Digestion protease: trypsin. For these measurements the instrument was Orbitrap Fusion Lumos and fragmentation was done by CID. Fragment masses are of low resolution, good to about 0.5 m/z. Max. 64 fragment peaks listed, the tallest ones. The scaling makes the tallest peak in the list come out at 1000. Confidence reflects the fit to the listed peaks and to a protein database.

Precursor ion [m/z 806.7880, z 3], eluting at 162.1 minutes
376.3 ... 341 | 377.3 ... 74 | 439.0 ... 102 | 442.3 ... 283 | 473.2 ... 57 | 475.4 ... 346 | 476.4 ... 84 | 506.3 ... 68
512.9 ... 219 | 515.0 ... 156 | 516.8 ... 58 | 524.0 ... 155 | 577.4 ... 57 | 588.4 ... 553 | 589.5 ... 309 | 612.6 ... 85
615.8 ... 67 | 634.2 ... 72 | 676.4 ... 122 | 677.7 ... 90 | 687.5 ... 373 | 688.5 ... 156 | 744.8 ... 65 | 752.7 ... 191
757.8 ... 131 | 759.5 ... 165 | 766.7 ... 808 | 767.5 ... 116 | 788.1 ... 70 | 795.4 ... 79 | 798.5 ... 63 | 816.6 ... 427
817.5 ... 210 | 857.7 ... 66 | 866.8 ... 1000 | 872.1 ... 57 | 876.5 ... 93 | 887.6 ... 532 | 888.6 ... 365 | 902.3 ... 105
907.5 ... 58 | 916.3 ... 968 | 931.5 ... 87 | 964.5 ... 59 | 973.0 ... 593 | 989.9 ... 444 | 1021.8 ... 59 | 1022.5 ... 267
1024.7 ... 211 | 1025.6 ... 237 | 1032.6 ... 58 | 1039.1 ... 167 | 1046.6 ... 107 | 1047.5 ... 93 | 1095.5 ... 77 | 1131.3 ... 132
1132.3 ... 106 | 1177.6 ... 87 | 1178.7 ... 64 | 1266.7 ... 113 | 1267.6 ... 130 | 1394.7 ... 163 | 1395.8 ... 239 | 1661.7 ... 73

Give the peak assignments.
b14 2+ at 866.8 | b15 2+ at 916.3 | b12 2+ at 766.7 | b16 2+ at 973.0 | y3 at 588.4 | y6 at 887.6 | y5 at 816.6 | y4 at 687.5 | y6 13C at 888.6 | y2 at 475.4 | y1 at 376.3 | b17 2+ at 1022.5 | y7 2+ at 512.9 | y7 at 1024.7 | y5 13C at 817.5 | b11 at 1394.7 | y4 13C at 688.5 | y12 3+ at 515.0 | b4 at 676.4 | b10 at 1266.7 | b8-H2O at 1046.6 | b6 at 876.5 | b9-H2O at 1177.6 | y9 2+ at 612.6 | y2 13C at 476.4 | y1 13C at 377.3 | b10 2+ at 634.2 | b2 at 506.3 | b9-H2O 13C at 1178.7 | b3 at 577.4 | y14 2+ at 872.1

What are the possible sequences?
[TMT6plex]-IYAVEASTMAQHAEVLVK[TMT6plex] (very high, 99%)

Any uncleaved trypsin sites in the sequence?
No missed sites.

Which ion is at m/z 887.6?
Ion: y6. m/z: 887.6. Corresponds to the last 6 residues (AEVLVK), charge 1+.